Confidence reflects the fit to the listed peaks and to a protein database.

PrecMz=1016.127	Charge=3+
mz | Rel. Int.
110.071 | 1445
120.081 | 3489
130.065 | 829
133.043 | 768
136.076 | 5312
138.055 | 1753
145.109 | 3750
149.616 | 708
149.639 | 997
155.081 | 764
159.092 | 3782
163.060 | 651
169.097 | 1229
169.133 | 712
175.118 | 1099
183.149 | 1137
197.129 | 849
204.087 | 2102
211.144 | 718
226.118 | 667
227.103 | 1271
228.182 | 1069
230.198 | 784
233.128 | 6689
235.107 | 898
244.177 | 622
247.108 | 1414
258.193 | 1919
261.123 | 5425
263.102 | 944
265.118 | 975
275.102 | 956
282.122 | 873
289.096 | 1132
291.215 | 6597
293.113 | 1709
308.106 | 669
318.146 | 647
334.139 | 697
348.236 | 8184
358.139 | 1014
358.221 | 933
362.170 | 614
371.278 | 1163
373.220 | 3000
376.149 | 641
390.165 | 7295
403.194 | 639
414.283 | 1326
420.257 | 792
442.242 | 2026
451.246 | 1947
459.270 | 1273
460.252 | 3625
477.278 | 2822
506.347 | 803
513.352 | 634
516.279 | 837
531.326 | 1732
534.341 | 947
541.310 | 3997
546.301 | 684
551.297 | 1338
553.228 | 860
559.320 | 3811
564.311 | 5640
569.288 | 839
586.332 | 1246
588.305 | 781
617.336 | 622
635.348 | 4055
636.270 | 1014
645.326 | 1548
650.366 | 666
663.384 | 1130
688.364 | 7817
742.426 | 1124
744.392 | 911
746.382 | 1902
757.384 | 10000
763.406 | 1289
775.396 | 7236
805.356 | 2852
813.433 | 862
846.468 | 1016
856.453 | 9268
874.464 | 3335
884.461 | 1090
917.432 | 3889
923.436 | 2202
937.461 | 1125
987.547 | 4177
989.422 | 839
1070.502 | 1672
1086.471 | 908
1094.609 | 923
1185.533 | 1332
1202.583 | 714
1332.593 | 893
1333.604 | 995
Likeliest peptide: [iTRAQ4plex]-NVLDSEDVWM[Oxidation]VEFYAPWC[Carbamidomethyl]GHC[Carbamidomethyl]K[iTRAQ4plex]
Chance of being right: 90%
Modified residues: an iTRAQ 4-plex tag on the N-terminus, oxidation on M10, carbamidomethylation on C18, carbamidomethylation on C21 and an iTRAQ 4-plex tag on K22 | Theoretical neutral mass: 3045.3703 Da | Intensity explained: 20% | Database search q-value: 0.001 | Protein: Protein disulfide-isomerase A6 (Pdia6, Q922R8) | Species: Mus musculus | Measured neutral mass: 3045.359 Da | Residues the ladder does not order: N1-V2, L3-D4, S5-D7, V8-W9, M10-W17
Assignments: imm(H) = 110.071, imm(F) = 120.081, imm(C(cam)) = 133.043, imm(Y) = 136.076, tag ion = 145.109, imm(W) = 159.092, y1 = 291.215, b2 = 358.221, y2 = 451.246, b4 = 586.332, y3 = 588.305, y4 = 645.326, y5 = 805.356, b7 = 917.432, b9 = 1202.583, b10-NH3 = 1332.593, b10-NH3 13C = 1333.604

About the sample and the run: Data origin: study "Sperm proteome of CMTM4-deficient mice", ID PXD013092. Source organism: Mus musculus. The sample: material: sperm; itraq mix: Cmtm4 knockout and wild type. The digesting enzyme was trypsin. Acquired on Q Exactive.